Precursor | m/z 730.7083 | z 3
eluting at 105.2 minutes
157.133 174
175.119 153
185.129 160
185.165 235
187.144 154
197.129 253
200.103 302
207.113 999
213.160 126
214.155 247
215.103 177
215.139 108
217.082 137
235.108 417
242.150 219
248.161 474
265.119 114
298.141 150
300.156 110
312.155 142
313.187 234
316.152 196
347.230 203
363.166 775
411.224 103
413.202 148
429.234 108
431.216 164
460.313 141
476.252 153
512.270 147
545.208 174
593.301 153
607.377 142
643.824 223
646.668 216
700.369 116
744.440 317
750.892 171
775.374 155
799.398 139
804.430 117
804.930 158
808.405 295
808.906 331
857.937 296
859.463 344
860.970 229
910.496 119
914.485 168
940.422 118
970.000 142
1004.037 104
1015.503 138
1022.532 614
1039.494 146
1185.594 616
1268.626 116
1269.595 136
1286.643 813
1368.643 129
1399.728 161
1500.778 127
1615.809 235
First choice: YAQLVDTLTYYDHFLVTK (prob. 99%)
Formula: C104H152N22O30
Precursor mass error: -0.6 ppm
From protein: Alpha-1,4 glucan phosphorylase (LMG27198_00300, A0A9W6GQF8)
Location: 743-760
Stretches of unproven order: Y1-A2, T17-K18
Labelled peaks: {"y2": 248.16, "y3": 347.23, "y4": 460.31, "y5": 607.38, "y6": 744.44, "y7": 859.46, "y8": 1022.53, "y9": 1185.59, "y9^2": 593.30, "y10": 1286.64, "y10^2": 643.82, "y11": 1399.73, "y11^2": 700.37, "y12": 1500.78, "y12^2": 750.89, "y13": 1615.81, "y13^2": 808.41, "y14^2": 857.94, "y15^2": 914.49, "b2": 235.11, "b3": 363.17, "b4": 476.25, "y10-18": 1268.63, "y13-18^2": 799.40, "y16-17^2": 970.00, "a2": 207.11, "internal-LV-28": 185.17, "internal-TL-28": 187.14, "internal-TL-18": 197.13, "internal-AQ": 200.10, "internal-LV": 213.16, "internal-QL-28": 214.16, "internal-VD": 215.10, "internal-TL": 215.14, "internal-DT": 217.08, "internal-QL": 242.15, "internal-TY": 265.12, "internal-VDT-18": 298.14, "internal-AQL": 313.19, "internal-VDT": 316.15, "internal-LVDT": 429.23, "internal-DTLT": 431.22, "y13^2 13C": 808.91}

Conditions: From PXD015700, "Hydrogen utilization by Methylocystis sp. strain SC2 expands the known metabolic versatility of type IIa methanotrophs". Organism: Methylocystis hydrogenophila. Recorded for this sample: strain: SC2; material: cells. enzyme=trypsin. Instrument: Q Exactive.